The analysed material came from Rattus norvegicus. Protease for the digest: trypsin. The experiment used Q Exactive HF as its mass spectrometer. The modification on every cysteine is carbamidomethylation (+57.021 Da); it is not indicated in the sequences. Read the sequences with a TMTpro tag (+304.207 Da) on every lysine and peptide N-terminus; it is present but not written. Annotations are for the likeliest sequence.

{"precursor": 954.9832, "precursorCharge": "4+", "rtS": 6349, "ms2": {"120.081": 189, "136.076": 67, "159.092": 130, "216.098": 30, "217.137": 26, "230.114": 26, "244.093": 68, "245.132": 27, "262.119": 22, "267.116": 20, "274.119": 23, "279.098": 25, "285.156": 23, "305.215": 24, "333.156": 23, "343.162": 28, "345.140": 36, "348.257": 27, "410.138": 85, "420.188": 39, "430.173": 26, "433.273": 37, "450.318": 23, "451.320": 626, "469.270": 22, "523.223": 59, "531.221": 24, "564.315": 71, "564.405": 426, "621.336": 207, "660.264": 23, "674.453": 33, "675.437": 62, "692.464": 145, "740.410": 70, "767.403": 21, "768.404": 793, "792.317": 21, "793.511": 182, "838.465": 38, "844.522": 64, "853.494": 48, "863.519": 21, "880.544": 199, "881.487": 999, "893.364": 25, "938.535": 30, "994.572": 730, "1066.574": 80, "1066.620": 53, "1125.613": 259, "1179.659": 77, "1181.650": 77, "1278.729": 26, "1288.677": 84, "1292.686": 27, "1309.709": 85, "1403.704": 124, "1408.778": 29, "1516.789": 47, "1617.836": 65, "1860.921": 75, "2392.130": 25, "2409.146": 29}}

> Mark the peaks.
451.320: y1 | 564.405: y2 | 692.464: y3 | 793.511: y4 | 880.544: y5 | 1066.620: y6 | 1181.650: y7 | 1309.709: y8 | 1408.778: y9 | 740.410: y10++ | 433.273: b2 | 564.315: b3 | 621.336: b4 | 768.404: b5 | 881.487: b6 | 994.572: b7 | 1125.613: b8 | 1288.677: b9 | 1403.704: b10 | 1516.789: b11 | 1617.836: b12 | 1860.921: b14 | 2409.146: b19 | 674.453: y3-H2O | 675.437: y3-NH3 | 863.519: y5-NH3 | 1292.686: y8-NH3 | 2392.130: b19-NH3 | 853.494: a6 | 216.098: internal-TN | 217.137: internal-LM-CO | 230.114: internal-TQ | 244.093: internal-NE | 245.132: internal-LM | 262.119: internal-FN | 274.119: internal-WS | 279.098: internal-YD | 285.156: internal-NAV | 333.156: internal-FNA | 343.162: internal-VQD | 345.140: internal-TNE | 410.138: internal-MYD | 420.188: internal-SFNA | 430.173: internal-QDW | 523.223: internal-LMYD | 120.081: immonium F | 136.076: immonium Y | 159.092: immonium W | 305.215: cleaved tag

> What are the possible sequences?
1) GAMGFILMYDITNEESFNAVQDWSTQIK | confident, 99%

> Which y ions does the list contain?
y1, y2, y3, y4, y5, y6, y7, y8, y9 and y10.